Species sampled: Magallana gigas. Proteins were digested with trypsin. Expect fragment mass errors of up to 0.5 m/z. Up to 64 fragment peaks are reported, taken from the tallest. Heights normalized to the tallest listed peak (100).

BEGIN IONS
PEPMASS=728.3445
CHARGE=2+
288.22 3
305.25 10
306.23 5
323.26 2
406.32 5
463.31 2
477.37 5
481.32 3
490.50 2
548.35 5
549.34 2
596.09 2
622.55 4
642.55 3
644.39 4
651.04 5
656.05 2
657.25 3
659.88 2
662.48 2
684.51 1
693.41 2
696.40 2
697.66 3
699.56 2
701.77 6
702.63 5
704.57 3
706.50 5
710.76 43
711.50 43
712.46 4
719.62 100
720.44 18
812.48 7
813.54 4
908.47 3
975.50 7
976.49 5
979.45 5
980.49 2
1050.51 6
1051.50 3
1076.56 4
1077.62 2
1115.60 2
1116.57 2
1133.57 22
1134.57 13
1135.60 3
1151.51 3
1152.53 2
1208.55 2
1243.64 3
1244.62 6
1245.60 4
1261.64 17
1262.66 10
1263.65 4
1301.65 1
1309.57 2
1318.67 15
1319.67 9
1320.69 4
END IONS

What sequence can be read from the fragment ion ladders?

Given a precursor m/z of 728.3445 and a charge of 2+, the neutral mass equals 1454.674 Da.

y series, read from the C-terminus, starting from water plus a proton (19.018):
y? 305.25: +286.23 = a stretch that the mass alone does not identify
y? 406.32: +101.07 = T
y? 477.37: +71.05 = A
y? 548.35: +70.98 = A
y? 711.50: +163.15 = Y
y? 812.48: +100.98 = T
y? 975.50: +163.02 = Y
y? 1076.56: +101.06 = T
y? 1133.57: +57.01 = G
y? 1261.64: +128.07 = K/Q
y? 1318.67: +57.03 = G
Gap between the last y ion and the whole peptide (MH+): 137.01 = H

In the b series, reading runs from the N-terminus and begins at a proton (1.007):
b? 323.26: +322.25 = a stretch that the mass alone does not identify
b? 481.32: +158.06 = maybe A + S, or G + T; order not shown
b? 644.39: +163.07 = Y
b? 908.47: +264.08 = maybe T + Y; order not shown
b? 979.45: +70.98 = A
b? 1050.51: +71.06 = A
b? 1151.51: +101.00 = T
b? 1208.55: +57.04 = G
b? 1309.57: +101.02 = T
From the last b ion up to MH+ less water: 128.10 = K/Q

The assignment is HGQGTYTYAATGTK, and calculation gives its mass as 1454.679 Da. Note that the steps do not separate K from Q.

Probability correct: 0.99
Annotation: 288.22 y3-NH3, 305.25 y3, 323.26 b3, 406.32 y4, 477.37 y5, 481.32 b5, 548.35 y6, 549.34 y6 iso1, 644.39 b6, 693.41 y7-H2O, 711.50 y7, 712.46 y7 iso1, 719.62 p-H2O^2+, 812.48 y8, 813.54 y8 iso1, 908.47 b8, 975.50 y9, 976.49 y9 iso1, 979.45 b9, 980.49 b9 iso1, 1050.51 b10, 1051.50 b10 iso1, 1076.56 y10, 1077.62 y10 iso1, 1115.60 y11-H2O, 1133.57 y11, 1151.51 b11, 1152.53 b11 iso1, 1208.55 b12, 1243.64 y12-H2O, 1244.62 y12-NH3, 1245.60 y12-NH3 iso1, 1261.64 y12, 1262.66 y12 iso1, 1309.57 b13, 1318.67 y13, 1319.67 y13 iso1